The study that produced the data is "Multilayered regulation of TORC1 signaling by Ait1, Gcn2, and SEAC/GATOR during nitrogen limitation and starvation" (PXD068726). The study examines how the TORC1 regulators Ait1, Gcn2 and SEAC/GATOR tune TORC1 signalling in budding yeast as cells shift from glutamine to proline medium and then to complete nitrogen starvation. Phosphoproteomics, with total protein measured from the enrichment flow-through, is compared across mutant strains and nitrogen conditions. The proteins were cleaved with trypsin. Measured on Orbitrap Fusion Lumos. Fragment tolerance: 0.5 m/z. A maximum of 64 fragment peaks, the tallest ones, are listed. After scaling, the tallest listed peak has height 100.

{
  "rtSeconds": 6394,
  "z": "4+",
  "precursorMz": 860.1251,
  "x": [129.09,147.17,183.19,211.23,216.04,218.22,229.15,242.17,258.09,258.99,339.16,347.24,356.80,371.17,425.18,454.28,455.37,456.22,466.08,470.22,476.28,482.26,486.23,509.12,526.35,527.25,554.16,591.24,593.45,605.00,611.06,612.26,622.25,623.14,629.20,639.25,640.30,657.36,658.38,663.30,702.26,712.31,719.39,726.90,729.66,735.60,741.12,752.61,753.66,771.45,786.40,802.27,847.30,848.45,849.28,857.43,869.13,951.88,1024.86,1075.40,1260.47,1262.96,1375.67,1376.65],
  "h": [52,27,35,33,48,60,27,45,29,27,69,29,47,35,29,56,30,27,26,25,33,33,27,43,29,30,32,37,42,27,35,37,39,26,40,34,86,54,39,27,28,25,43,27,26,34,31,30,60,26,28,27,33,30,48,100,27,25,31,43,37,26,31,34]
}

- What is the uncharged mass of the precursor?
  3436.471 Da, obtained as 4 × (m/z − 1.00728).

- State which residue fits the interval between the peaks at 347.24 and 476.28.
  The difference is 129.04, which corresponds to glutamate (E), residue mass 129.04.

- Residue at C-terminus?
  Lysine, symbol K.

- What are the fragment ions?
  147.17 y1 +K | 218.22 y2 +A | 347.24 y3 +E | 476.28 y4 +E | 591.24 y5 +D | 719.39 y6 +Q | 847.30 y7 +Q | 1075.40 y9 +NN | 1260.47 y11 +GQ | 1375.67 y12 +D | 857.43 y15 2+ +PLQ | 216.04 b2 +TN | 657.36 b7 | 712.31 b13 2+ | 129.09 y1-H2O | 702.26 y6-NH3 | 526.35 b6-H2O | 663.30 b13-H3PO4 2+ | 752.61 y13 2+ or b8-H2O

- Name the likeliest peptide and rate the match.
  {"TNAEGAIIVEEES[Phospho]DGEPLQDGQNNQQDEEAK": "99%"}

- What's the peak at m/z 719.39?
  m/z 719.39: y6, the last 6 residues (QDEEAK), charge 1+.